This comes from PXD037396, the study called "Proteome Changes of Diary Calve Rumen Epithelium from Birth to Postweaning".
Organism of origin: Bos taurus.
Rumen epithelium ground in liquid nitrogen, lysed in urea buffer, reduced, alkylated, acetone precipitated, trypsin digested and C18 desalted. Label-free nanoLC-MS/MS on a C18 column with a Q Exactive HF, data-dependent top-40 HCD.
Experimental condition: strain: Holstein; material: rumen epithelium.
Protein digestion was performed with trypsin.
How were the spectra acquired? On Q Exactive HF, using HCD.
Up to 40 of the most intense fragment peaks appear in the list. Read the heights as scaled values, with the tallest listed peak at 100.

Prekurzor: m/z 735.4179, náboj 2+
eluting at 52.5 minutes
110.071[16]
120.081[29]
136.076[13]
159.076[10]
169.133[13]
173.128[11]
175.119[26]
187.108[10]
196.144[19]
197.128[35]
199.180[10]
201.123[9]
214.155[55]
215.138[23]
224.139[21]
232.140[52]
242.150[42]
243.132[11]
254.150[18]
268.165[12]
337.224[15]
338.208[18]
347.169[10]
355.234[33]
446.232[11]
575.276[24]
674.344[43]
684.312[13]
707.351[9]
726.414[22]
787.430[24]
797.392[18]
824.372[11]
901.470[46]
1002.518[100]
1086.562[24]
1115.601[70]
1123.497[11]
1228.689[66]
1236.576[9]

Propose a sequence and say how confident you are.
QLLLTNLVEVDGR - confident, 99%

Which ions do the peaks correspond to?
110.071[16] [n/a]
120.081[29] [n/a]
136.076[13] [n/a]
159.076[10] [n/a]
169.133[13] [n/a]
173.128[11] [n/a]
175.119[26] [y1]
187.108[10] [n/a]
196.144[19] [n/a]
197.128[35] [int. LT-H2O]
199.180[10] [n/a]
201.123[9] [n/a]
214.155[55] [a2]
215.138[23] [int. LT]
224.139[21] [b2-H2O]
232.140[52] [y2]
242.150[42] [b2]
243.132[11] [n/a]
254.150[18] [n/a]
268.165[12] [n/a]
337.224[15] [b3-H2O]
338.208[18] [b3-NH3]
347.169[10] [y3]
355.234[33] [b3]
446.232[11] [y4]
575.276[24] [y5]
674.344[43] [y6]
684.312[13] [n/a]
707.351[9] [n/a]
726.414[22] [precursor-H2O^2+]
787.430[24] [y7]
797.392[18] [n/a]
824.372[11] [n/a]
901.470[46] [y8]
1002.518[100] [y9]
1086.562[24] [n/a]
1115.601[70] [y10]
1123.497[11] [n/a]
1228.689[66] [y11]
1236.576[9] [n/a]

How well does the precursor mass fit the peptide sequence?
Theoretical m/z = 735.4197, thus error = -2.5 ppm.